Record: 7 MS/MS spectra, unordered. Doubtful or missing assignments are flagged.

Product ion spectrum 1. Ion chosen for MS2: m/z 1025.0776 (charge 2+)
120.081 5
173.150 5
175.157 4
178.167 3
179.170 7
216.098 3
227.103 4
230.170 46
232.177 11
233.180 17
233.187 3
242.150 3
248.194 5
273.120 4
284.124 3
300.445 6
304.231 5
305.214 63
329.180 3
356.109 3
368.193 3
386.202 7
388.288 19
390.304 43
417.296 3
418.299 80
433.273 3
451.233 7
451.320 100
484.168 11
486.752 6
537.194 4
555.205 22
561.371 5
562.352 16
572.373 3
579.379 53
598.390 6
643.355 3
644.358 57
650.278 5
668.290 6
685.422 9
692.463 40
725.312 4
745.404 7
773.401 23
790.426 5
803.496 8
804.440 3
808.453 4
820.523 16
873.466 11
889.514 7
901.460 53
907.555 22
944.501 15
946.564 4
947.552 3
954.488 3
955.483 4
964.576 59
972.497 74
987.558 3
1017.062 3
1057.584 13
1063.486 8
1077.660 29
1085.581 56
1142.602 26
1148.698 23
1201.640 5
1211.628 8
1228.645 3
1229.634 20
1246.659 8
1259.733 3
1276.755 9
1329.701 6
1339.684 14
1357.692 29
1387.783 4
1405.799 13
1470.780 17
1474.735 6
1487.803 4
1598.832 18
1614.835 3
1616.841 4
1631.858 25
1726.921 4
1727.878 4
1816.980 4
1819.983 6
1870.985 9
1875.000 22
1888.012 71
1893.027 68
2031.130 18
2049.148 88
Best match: [TMTpro]-IED[Dehydrated]EQALGSQLQK[TMTpro]
Estimated probability: 0.55
Lower-ranked matches: [TMTpro]-IE[Dehydrated]DEQALGSQLQK[TMTpro] (0.35)
Same sequence; the site is what is uncertain.
Observed mass: 2048.141 Da
Fragment annotation under the best match: 216.098 is SQ internal, 242.150 is QL internal, 273.120 is GSQ internal, 305.214 is cleaved tag, 329.180 is SQL internal, 356.109 is ED[Dehydrated]E internal, 386.202 is LGSQ internal, 390.304 is a1+, 418.299 is b1+, 451.320 is y1+, 484.168 is ED[Dehydrated]EQ internal, 561.371 is y2-H2O+, 562.352 is y2-NH3+, 579.379 is y2+, 644.358 is b3+, 692.463 is y3+, 745.404 is a4+, 773.401 is b4+, 803.496 is y4-NH3+, 820.523 is y4+, 873.466 is a5+, 901.460 is b5+, 907.555 is y5+, 944.501 is a6+, 946.564 is y6-H2O+, 947.552 is y6-NH3+, 954.488 is b6-H2O+, 955.483 is b6-H2O+ 13C, 964.576 is y6+, 972.497 is b6+, 1057.584 is a7+, 1077.660 is y7+, 1085.581 is b7+, 1142.602 is b8+, 1148.698 is y8+, 1201.640 is a9+, 1211.628 is b9-H2O+, 1229.634 is b9+, 1259.733 is y9-NH3+, 1276.755 is y9+, 1329.701 is a10+, 1339.684 is b10-H2O+, 1357.692 is b10+, 1387.783 is y10-H2O+, 1405.799 is y10+, 1470.780 is b11+, 1598.832 is b12+, 1614.835 is y12-NH3+, 1631.858 is y12+, 2049.148 is precursor+

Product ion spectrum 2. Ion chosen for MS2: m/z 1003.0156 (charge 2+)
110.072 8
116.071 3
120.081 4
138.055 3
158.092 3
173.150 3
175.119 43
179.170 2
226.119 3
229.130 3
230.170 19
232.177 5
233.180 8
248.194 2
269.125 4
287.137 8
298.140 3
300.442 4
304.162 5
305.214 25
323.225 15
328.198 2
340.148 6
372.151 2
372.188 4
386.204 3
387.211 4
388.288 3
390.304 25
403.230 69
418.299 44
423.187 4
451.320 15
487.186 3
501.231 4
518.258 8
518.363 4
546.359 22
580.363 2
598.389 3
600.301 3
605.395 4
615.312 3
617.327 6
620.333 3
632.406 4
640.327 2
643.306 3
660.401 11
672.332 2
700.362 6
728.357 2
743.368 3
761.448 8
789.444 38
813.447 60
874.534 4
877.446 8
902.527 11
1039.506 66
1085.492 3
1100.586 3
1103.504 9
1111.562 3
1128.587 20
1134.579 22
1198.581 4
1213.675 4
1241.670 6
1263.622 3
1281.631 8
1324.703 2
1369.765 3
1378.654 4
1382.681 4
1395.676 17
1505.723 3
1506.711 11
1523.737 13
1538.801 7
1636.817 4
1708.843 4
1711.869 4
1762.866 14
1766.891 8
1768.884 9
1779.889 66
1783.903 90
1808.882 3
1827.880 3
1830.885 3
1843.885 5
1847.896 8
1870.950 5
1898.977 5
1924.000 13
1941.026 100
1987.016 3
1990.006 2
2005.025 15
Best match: [TMTpro]-LQNEIED[Dehydrated]LM[Oxidation]VDVER
Estimated probability: 0.55
Lower-ranked matches: [TMTpro]-LQNEIE[Dehydrated]DLM[Oxidation]VDVER (0.35)
Same sequence; the site is what is uncertain.
Observed mass: 2004.017 Da
Fragment annotation under the best match: 158.092 is y1-NH3+, 175.119 is y1+, 287.137 is y2-NH3+, 304.162 is y2+, 305.214 is cleaved tag, 340.148 is IED[Dehydrated] internal, 372.151 is QNE internal, 386.204 is y3-NH3+, 390.304 is a1+, 403.230 is y3+, 418.299 is b1+, 487.186 is ED[Dehydrated]LM[Oxidation] internal, 501.231 is y4-NH3+, 518.258 is y4+, 518.363 is a2+, 546.359 is b2+, 600.301 is y5-NH3+, 617.327 is y5+, 632.406 is a3+, 660.401 is b3+, 700.362 is y6-CH4SO+, 761.448 is a4+, 789.444 is b4+, 813.447 is y7-CH4SO+, 874.534 is a5+, 877.446 is y7+, 902.527 is b5+, 1039.506 is y9-CH4SO+, 1085.492 is y9-H2O+, 1100.586 is a7+, 1103.504 is y9+, 1111.562 is b7-NH3+, 1128.587 is b7+, 1198.581 is y10-H2O+, 1213.675 is a8+, 1241.670 is b8+, 1281.631 is y11-CH4SO+, 1324.703 is b9-CH4SO+, 1395.676 is y12-CH4SO+, 1523.737 is y13-CH4SO+, 1538.801 is b11-CH4SO+, 2005.025 is precursor+

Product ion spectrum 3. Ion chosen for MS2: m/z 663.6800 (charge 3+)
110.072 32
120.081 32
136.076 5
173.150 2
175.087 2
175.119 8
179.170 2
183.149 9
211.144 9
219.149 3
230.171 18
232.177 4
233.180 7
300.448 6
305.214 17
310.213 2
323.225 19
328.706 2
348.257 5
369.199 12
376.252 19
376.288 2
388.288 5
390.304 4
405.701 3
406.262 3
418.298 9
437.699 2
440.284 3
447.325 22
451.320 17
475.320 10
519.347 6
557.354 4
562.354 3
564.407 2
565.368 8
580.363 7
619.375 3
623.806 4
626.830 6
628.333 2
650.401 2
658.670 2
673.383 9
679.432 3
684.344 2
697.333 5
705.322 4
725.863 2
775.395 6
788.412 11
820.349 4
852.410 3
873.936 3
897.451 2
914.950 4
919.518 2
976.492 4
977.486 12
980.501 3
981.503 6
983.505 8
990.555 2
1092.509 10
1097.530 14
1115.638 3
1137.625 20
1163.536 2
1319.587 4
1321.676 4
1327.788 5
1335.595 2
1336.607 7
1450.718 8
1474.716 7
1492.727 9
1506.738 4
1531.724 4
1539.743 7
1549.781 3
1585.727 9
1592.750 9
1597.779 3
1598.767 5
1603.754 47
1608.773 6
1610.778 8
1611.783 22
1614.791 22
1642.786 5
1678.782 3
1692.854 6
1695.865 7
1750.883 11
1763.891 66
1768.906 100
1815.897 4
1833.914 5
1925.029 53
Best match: unassigned
Observed mass: 1988.018 Da

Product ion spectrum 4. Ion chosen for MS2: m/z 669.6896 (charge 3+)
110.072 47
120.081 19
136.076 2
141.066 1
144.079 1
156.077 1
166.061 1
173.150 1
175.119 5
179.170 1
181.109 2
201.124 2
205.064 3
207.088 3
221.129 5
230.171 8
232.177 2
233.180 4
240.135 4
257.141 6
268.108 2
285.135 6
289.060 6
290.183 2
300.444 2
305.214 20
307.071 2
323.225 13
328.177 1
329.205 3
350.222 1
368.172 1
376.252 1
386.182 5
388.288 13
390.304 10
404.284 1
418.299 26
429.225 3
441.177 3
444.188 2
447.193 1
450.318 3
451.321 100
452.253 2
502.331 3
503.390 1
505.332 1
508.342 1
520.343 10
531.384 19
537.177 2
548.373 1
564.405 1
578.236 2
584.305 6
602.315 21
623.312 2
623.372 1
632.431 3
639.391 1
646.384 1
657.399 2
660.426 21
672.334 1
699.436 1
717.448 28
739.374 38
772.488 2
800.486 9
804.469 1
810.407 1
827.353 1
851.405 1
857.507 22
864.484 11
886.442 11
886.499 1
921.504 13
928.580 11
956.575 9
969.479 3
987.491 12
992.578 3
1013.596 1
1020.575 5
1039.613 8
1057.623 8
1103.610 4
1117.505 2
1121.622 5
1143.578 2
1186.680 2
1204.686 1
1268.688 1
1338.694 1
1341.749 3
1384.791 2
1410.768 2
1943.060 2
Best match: [+304.2071]-ILEGM[+15.9949]GVTFHC[+47.9847]K[+304.2071]
Estimated probability: 0.40
Lower-ranked matches: another sequence or form (0.60)
Observed mass: 2006.047 Da
Fragment annotation: 110.072 is imm. H, 120.081 is imm. F, 201.124 is VT internal, 205.064 is GM[+15.9949] internal, 257.141 is FH-CO internal, 285.135 is FH internal, 289.060 is HC[+47.9847] internal, 305.214 is cleaved tag, 368.172 is TFH-H2O internal, 386.182 is TFH internal, 390.304 is a1+, 418.299 is b1+, 447.193 is LEGM[+15.9949] internal, 451.321 is y1+, 503.390 is a2+, 531.384 is b2+, 537.177 is TFHC[+47.9847] internal, 584.305 is y2-H2O+, 602.315 is y2+, 632.431 is a3+, 660.426 is b3+, 699.436 is b4-H2O+, 717.448 is b4+, 739.374 is y3+, 800.486 is b5-CH4SO+, 857.507 is b6-CH4SO+, 864.484 is b5+, 886.442 is y4+, 921.504 is b6+, 956.575 is b7-CH4SO+, 969.479 is y5-H2O+, 987.491 is y5+, 992.578 is a7+, 1020.575 is b7+, 1057.623 is b8-CH4SO+, 1103.610 is b8-H2O+, 1121.622 is b8+, 1143.578 is y7+, 1204.686 is b9-CH4SO+, 1268.688 is b9+, 1341.749 is b10-CH4SO+

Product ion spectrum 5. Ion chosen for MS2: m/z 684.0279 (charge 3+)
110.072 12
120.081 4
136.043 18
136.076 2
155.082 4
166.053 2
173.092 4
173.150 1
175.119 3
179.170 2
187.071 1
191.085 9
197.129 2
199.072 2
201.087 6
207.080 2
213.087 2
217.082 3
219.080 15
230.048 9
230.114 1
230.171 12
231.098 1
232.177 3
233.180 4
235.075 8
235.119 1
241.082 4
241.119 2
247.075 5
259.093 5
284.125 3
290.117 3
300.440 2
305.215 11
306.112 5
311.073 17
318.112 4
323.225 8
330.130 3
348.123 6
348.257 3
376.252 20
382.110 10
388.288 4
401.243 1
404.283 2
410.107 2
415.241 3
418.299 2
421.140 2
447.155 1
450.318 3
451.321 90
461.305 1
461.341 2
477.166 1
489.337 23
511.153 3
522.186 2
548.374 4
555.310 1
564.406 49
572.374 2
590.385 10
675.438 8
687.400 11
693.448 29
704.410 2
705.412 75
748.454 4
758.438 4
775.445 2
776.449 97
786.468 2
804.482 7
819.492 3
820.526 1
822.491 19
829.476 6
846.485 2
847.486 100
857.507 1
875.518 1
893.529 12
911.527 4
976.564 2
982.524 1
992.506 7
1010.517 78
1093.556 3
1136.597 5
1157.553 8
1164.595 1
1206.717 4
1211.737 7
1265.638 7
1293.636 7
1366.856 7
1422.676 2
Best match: [TMTpro]-AITDAAM[Dioxidation]M[Oxidation]AEELK[TMTpro]
Estimated probability: 0.90
Lower-ranked matches: -
Theoretical neutral mass: 2049.0619 Da | Bonds covered: 12 of 12 | Observed mass: 2049.062 Da | Residues whose order the peaks leave open: none
Fragment annotation: 173.092 is AE-CO internal, 187.071 is DA internal, 191.085 is M[Oxidation]A-CO internal, 199.072 is TD-H2O internal, 201.087 is AE internal, 207.080 is AM[Dioxidation]-CO internal, 217.082 is TD internal, 219.080 is M[Oxidation]A internal, 231.098 is EE-CO internal, 235.075 is AM[Dioxidation] internal, 241.082 is EE-H2O internal, 259.093 is EE internal, 305.215 is cleaved tag, 306.112 is AAM[Dioxidation] internal, 311.073 is M[Dioxidation]M[Oxidation] internal, 330.130 is AEE internal, 348.123 is M[Oxidation]AE internal, 348.257 is a1+, 376.252 is b1+, 382.110 is AM[Dioxidation]M[Oxidation] internal, 421.140 is DAAM[Dioxidation] internal, 451.321 is y1+, 461.341 is a2+, 477.166 is M[Oxidation]AEE internal, 489.337 is b2+, 511.153 is M[Dioxidation]M[Oxidation]AE internal, 564.406 is y2+, 572.374 is b3-H2O+, 590.385 is b3+, 675.438 is y3-H2O+, 687.400 is b4-H2O+, 693.448 is y3+, 705.412 is b4+, 748.454 is a5+, 758.438 is b5-H2O+, 776.449 is b5+, 804.482 is y4-H2O+, 819.492 is a6+, 822.491 is y4+, 829.476 is b6-H2O+, 847.486 is b6+, 875.518 is y5-H2O+, 893.529 is y5+, 976.564 is y6-CH4SO+, 982.524 is a7+, 992.506 is b7-H2O+, 1010.517 is b7+, 1093.556 is b8-CH4SO+, 1157.553 is b8+, 1164.595 is b9-CH4SO+, 1293.636 is b10-CH4SO+, 1422.676 is b11-CH4SO+

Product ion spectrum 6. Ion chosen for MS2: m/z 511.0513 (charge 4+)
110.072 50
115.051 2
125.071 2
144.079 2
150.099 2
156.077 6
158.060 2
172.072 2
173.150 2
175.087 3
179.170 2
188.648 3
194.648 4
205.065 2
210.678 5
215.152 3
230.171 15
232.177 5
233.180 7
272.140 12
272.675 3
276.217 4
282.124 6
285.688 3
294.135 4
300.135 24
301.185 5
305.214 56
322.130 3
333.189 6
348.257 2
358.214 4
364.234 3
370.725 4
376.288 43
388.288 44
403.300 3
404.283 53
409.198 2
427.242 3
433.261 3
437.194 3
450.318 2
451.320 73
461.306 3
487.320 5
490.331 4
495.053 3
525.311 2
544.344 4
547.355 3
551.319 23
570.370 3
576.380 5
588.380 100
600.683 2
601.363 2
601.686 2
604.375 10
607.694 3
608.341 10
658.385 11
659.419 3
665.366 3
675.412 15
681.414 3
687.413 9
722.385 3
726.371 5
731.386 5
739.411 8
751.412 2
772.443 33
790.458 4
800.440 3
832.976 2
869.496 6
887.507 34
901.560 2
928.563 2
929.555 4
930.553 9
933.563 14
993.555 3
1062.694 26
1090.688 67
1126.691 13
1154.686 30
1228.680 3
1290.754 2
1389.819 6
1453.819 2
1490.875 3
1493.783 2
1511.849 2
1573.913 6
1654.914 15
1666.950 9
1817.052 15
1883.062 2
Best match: [TMTpro]-VM[Oxidation]GGGK[TMTpro]PW[Oxidation]HK[TMTpro]
Estimated probability: 0.75
Lower-ranked matches: another sequence or form (0.25)
Observed mass: 2040.176 Da
Fragment annotation: 110.072 is imm. H, 115.051 is GG internal, 172.072 is GGG internal, 205.065 is M[Oxidation]G internal, 272.140 is PW[Oxidation]-CO internal, 300.135 is PW[Oxidation] internal, 305.214 is cleaved tag, 376.288 is a1+, 404.283 is b1+, 437.194 is PW[Oxidation]H internal, 451.320 is y1+, 487.320 is b2-CH4SO+, 490.331 is GK[TMTpro] internal, 495.053 is precursor-CH4SO++++, 544.344 is b3-CH4SO+, 547.355 is GGK[TMTpro] internal, 551.319 is b2+, 570.370 is y2-H2O+, 588.380 is y2+, 601.363 is b4-CH4SO+, 604.375 is GGGK[TMTpro] internal, 608.341 is b3+, 658.385 is b5-CH4SO+, 665.366 is b4+, 722.385 is b5+, 772.443 is y3-H2O+, 790.458 is y3+, 869.496 is y4-H2O+, 887.507 is y4+, 1090.688 is b6-CH4SO+, 1126.691 is a6+, 1154.686 is b6+, 1389.819 is b8-CH4SO+, 1453.819 is b8+, 1490.875 is y8+, 1573.913 is y9-CH4SO+

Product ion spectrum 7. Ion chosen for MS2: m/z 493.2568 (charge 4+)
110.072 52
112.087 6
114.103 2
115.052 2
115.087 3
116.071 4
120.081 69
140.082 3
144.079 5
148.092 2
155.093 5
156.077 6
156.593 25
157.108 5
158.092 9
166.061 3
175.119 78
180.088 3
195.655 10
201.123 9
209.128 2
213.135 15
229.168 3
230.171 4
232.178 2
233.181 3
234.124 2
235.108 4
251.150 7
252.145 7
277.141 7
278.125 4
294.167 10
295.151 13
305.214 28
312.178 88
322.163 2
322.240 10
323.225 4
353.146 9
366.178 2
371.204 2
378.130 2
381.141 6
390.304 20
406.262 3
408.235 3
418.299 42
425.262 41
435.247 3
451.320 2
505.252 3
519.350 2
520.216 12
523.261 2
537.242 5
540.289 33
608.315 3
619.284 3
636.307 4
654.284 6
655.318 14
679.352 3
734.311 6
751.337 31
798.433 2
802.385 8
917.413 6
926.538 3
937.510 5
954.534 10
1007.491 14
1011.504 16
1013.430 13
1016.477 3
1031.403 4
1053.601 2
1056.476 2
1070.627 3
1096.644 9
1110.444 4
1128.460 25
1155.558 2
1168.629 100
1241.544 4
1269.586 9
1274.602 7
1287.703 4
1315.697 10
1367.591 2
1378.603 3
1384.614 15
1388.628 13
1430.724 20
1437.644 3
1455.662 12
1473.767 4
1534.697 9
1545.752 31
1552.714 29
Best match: [TMTpro]-IPD[Dehydrated]GERVDFDDIHR
Estimated probability: 0.55
Lower-ranked matches: [TMTpro]-IPDGE[Dehydrated]RVDFDDIHR (0.35)
Same sequence; the site is what is uncertain.
Observed mass: 1968.998 Da
Fragment annotation under the best match: 110.072 is imm. H, 112.087 is imm. R-NH3, 120.081 is imm. F, 156.593 is y2++, 157.108 is y1-H2O+, 158.092 is y1-NH3+, 175.119 is y1+, 213.135 is y3++, 251.150 is IH internal, 294.167 is y2-H2O+, 295.151 is y2-NH3+, 305.214 is cleaved tag, 312.178 is y2+, 366.178 is DIH internal, 371.204 is RVD internal, 378.130 is DFD internal, 381.141 is PD[Dehydrated]GE internal, 390.304 is a1+, 408.235 is y3-NH3+, 418.299 is b1+, 425.262 is y3+, 523.261 is y4-NH3+, 537.242 is PD[Dehydrated]GER internal, 540.289 is y4+, 636.307 is PD[Dehydrated]GERV internal, 655.318 is y5+, 798.433 is b5+, 802.385 is y6+, 917.413 is y7+, 926.538 is a6+, 937.510 is b6-NH3+, 954.534 is b6+, 1016.477 is y8+, 1053.601 is b7+, 1155.558 is y9-NH3+, 1168.629 is b8+, 1287.703 is a9+, 1315.697 is b9+, 1430.724 is b10+, 1437.644 is y12-H2O+, 1455.662 is y12+, 1534.697 is y13-H2O+, 1545.752 is b11+, 1552.714 is y13+

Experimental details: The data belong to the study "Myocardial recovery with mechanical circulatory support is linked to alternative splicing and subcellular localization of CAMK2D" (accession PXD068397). Origin (species): Homo sapiens. Digestion of the proteins employed trypsin. Spectra from Q Exactive HF-X. Fragment peaks have been charge-reduced to 1+ wherever their charge could be determined.